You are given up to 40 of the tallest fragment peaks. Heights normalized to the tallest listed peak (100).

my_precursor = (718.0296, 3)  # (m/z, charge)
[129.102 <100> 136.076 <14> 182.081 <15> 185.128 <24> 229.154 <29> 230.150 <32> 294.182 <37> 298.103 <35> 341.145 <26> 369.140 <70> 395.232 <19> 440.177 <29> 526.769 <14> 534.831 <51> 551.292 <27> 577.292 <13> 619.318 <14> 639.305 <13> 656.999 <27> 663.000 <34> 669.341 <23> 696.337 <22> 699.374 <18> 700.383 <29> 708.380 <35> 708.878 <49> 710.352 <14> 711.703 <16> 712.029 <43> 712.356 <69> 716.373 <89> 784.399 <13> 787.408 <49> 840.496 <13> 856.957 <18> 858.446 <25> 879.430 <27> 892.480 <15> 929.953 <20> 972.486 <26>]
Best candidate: [Gln->pyro-Glu]-QDAAAKQKVEQNAAPSHTKF (99%)
Modified residues: cyclisation to pyroglutamate on the N-terminus; Mass error: -1.8 ppm; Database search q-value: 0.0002; Protein match: Small ribosomal subunit protein uS11m (MRPS11, P82912); Species: Homo sapiens; Measured neutral mass: 2151.067 Da; Order not shown by the fragments: Q1-A3, K6-Q7, K8-E10, S16-H17, K19-F20
Interpreted peaks:
230.150	internal TK
294.182	y2
298.103	b3
341.145	a4
369.140	b4
395.232	y3
440.177	b5
526.769	b10(2+)
551.292	internal PSHTK
619.318	y5
639.305	b12-NH3(2+)
696.337	b7
710.352	b14-NH3(2+)
712.029	parent-H2O(3+)
712.356	parent-NH3(3+)
716.373	y6
784.399	y14-NH3(2+)
787.408	y7
856.957	y15(2+)
858.446	y8
879.430	b17(2+)
892.480	y16(2+)
929.953	b18(2+)
972.486	y9

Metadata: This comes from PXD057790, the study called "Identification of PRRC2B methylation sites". The sample was obtained from Homo sapiens. The study asks whether arginines in the RG-rich regions of the human RNA-binding protein PRRC2B are methylated. HA-tagged PRRC2B was immunoprecipitated from transfected HEK 293T cells, digested with chymotrypsin and analysed by LC-MS/MS to map methylated arginines. Peptides were produced with chymotrypsin as the protease. Instrument: Q Exactive, HCD.